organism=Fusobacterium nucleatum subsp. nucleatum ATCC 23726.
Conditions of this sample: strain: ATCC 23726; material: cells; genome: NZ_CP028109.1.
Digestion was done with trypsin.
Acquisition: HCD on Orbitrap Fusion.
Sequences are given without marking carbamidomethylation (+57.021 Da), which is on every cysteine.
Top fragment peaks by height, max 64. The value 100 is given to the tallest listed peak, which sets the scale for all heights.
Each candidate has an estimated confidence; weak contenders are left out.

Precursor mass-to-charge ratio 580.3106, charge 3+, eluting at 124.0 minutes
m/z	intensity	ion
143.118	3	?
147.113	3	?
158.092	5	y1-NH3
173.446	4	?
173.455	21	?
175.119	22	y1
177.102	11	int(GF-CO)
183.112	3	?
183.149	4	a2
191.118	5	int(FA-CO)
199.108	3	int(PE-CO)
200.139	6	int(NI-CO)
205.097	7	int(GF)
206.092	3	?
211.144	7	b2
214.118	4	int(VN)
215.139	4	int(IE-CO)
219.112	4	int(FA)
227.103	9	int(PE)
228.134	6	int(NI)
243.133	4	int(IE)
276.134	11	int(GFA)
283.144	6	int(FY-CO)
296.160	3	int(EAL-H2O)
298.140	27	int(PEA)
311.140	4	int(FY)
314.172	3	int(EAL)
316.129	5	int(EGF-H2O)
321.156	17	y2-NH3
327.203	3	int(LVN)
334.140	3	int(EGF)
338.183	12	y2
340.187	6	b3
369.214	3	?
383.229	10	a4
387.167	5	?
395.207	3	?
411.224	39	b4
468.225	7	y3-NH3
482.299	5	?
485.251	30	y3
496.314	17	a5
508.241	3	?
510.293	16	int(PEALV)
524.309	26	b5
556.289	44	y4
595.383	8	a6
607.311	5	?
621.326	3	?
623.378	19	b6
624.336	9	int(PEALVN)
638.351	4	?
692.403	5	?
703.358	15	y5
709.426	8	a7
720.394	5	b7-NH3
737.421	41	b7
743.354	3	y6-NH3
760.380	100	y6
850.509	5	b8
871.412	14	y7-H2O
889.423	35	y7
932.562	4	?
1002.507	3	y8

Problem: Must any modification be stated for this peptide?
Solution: No, nothing to report.

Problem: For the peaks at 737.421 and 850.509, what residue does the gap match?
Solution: The step is 113.088; leucine or isoleucine (L/I) has residue mass 113.084 and matches it.

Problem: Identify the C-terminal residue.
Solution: R, arginine.

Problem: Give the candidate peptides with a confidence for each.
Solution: LPEALVNIEGFAFYR
Reliability: 99%
Other candidates: -

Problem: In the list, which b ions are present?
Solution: b2, b3, b4, b5, b6, b7 and b8.

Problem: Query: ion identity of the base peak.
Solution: m/z 760.380 represents y6, namely the last 6 residues (GFAFYR), charge 1+.

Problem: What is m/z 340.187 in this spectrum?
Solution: That's b3 at m/z 340.187, in other words the first 3 residues (LPE), charge 1+.

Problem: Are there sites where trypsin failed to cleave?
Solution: None.